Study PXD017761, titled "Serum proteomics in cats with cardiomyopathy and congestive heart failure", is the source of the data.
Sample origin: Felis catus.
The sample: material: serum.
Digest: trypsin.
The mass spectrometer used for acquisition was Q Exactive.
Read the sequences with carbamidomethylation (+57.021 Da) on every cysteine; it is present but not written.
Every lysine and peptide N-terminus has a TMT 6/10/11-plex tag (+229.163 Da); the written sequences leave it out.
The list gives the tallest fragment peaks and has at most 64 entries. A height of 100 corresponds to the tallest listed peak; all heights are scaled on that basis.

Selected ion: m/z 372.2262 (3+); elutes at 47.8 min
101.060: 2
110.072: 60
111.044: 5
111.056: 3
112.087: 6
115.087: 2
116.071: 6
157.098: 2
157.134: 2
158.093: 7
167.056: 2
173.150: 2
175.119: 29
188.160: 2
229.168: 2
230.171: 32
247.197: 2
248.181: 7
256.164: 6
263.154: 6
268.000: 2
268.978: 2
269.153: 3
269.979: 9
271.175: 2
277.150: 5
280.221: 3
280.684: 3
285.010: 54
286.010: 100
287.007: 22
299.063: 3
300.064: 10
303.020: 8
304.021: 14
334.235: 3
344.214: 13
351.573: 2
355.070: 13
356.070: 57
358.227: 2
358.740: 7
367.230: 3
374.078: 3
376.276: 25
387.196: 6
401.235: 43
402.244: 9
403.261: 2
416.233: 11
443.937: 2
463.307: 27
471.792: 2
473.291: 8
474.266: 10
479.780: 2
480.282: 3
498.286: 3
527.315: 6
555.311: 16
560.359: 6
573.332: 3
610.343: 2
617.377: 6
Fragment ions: [(401.235, "b2"), (230.171, "tag ion"), (463.307, "y2"), (376.276, "y1"), (555.311, "b4"), (344.214, "b1"), (527.315, "a4"), (560.359, "y3"), (617.377, "y4"), (480.282, "b3-H2O"), (498.286, "b3"), (280.684, "y3(2+)")]
Leading candidate: NGPGPSK
ID confidence: 99%
Molecular formula: C43[13C]8H85N11[15N]2O14
Matched intensity: 26%
Species: Felis catus
Precursor neutral mass: 1113.657 Da